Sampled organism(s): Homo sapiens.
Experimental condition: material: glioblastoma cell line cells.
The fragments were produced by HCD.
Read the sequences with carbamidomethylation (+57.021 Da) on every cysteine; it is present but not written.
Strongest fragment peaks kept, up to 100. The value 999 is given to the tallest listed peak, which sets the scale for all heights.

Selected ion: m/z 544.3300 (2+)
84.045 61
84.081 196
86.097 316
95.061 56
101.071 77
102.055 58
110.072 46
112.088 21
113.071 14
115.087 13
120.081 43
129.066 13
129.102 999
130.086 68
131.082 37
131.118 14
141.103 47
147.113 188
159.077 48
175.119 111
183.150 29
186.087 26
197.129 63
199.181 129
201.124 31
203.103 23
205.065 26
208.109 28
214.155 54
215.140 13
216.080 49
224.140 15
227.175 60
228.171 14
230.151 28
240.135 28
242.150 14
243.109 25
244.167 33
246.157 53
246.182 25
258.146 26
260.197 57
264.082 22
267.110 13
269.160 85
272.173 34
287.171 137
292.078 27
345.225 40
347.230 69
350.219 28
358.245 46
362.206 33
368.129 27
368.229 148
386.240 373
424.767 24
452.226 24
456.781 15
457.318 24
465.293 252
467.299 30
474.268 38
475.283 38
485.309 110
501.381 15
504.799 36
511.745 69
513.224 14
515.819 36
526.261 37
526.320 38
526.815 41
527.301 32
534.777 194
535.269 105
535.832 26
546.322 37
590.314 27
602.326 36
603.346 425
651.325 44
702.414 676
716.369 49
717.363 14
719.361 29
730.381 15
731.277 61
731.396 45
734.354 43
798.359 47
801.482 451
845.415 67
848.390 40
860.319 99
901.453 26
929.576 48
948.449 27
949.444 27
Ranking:
1. GTKVVGAQSLK	confident, 99%
Molecular formula: C47H86N14O15; Calculated mass: 1086.6397 Da; Precursor error: +5.3 ppm; Protein: 6-phosphogluconate dehydrogenase, decarboxylating (PGD, P52209)
Peaks accounted for:
147.113: y1
260.197: y2
347.230: y3
475.283: y4
546.322: y5
603.346: y6
702.414: y7
801.482: y8
929.576: y9
465.293: y9++
515.819: y10++
159.077: b2
287.171: b3
386.240: b4
485.309: b5
129.102: y1-H2O
130.086: y1-NH3
456.781: y9-NH3++
269.160: b3-H2O
368.229: b4-H2O
467.299: b5-H2O
131.082: a2
358.245: a4
129.066: int GA
201.124: int SL
228.171: int KV
230.151: int TK
84.045: Q-NH3 immonium
84.081: K-NH3 immonium
86.097: L/I immonium
101.071: Q immonium